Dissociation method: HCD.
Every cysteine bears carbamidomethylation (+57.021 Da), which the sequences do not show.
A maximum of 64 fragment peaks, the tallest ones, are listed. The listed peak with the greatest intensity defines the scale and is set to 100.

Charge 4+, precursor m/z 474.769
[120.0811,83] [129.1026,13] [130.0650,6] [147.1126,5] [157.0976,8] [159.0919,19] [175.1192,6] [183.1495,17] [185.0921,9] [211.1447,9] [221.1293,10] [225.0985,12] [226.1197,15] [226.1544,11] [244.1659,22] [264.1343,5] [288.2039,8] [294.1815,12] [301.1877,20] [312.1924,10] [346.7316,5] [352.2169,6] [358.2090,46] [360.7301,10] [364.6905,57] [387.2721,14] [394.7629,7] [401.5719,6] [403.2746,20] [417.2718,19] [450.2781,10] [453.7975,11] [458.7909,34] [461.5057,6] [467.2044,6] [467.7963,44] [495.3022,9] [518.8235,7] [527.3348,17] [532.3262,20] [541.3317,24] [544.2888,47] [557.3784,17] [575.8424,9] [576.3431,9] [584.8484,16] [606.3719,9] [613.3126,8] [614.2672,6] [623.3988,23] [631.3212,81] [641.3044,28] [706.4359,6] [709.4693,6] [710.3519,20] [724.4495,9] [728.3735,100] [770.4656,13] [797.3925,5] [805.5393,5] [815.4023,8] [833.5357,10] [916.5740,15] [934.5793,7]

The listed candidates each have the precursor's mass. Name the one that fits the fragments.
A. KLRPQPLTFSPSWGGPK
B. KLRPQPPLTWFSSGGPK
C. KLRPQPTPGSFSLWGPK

Best fit: A

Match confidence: very high, 99%
Peaks accounted for:
| m/z | ion |
|---|---|
| 147.1126 | y1 |
| 244.1659 | y2 |
| 301.1877 | y3 |
| 358.2090 | y4 |
| 544.2888 | y5 |
| 631.3212 | y6 |
| 728.3735 | y7 |
| 364.6905 | y7^2 |
| 815.4023 | y8 |
| 623.3988 | b5 |
| 360.7301 | b6^2 |
| 833.5357 | b7 |
| 417.2718 | b7^2 |
| 934.5793 | b8 |
| 467.7963 | b8^2 |
| 541.3317 | b9^2 |
| 584.8484 | b10^2 |
| 129.1026 | y1-H2O |
| 226.1544 | y2-H2O |
| 264.1343 | y5-NH3^2 |
| 613.3126 | y6-H2O |
| 797.3925 | y8-H2O |
| 606.3719 | b5-NH3 |
| 352.2169 | b6-NH3^2 |
| 916.5740 | b8-H2O |
| 458.7909 | b8-H2O^2 |
| 532.3262 | b9-H2O^2 |
| 575.8424 | b10-H2O^2 |
| 805.5393 | a7 |
| 157.0976 | SP-CO internal |
| 183.1495 | PL-CO internal |
| 185.0921 | SP internal |
| 211.1447 | PL internal |
| 226.1197 | PQ internal |
| 294.1815 | PLT-H2O internal |
| 312.1924 | PLT internal |
| 495.3022 | LRPQ internal |
| 120.0811 | immonium F |
| 159.0919 | immonium W |
| 576.3431 | b10-H2O^2 iso1 |